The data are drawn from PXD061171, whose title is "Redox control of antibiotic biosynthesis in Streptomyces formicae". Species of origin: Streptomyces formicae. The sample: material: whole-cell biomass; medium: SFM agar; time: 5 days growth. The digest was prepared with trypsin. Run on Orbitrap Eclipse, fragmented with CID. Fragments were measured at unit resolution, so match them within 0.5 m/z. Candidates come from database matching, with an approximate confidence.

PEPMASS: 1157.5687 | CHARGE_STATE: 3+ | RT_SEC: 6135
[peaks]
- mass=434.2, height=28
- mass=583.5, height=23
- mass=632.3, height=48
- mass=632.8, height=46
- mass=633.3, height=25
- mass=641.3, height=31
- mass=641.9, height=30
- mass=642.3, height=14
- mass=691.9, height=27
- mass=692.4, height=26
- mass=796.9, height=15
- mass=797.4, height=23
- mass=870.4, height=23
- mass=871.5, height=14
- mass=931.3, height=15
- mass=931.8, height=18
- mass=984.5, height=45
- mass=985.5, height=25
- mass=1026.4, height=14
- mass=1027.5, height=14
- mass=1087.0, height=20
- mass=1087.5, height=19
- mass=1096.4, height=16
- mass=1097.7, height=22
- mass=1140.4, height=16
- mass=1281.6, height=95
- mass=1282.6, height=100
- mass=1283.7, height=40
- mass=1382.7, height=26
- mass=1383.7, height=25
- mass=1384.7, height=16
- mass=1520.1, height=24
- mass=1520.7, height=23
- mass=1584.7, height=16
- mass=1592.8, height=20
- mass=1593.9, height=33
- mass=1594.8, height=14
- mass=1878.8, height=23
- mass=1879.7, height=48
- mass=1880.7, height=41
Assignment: [TMTpro]-EPPLENPTVTPIPGDLC[Carbamidomethyl]YFSFSGTELGTQ [90%]
PTMs: a TMTpro tag on the N-terminus and carbamidomethylation on C17
Elemental formula: C150[13C]7H237N33[15N]2O51S
Precursor error: -2.3 ppm
Share of listed intensity explained: 34%
Bonds covered: 8 of 28
Source protein: DUF3830 domain-containing protein (KY5_2971c, A0A291Q8F8)
Observed mass: 3469.684 Da
Termini: one end was not made by the enzyme
Residues the ladder does not order: P2-E5, P7-V9, P11-I12, P13-D15, L16-F19, S20-Q29
Annotated peaks:
1026.4 → y10
1878.8 → y17
434.2 → b1
870.4 → b5
984.5 → b6
1281.6 → b9
641.3 → b9(2+)
1382.7 → b10
691.9 → b10(2+)
1592.8 → b12
931.8 → b15(2+)
871.5 → b5 13C
985.5 → b6 13C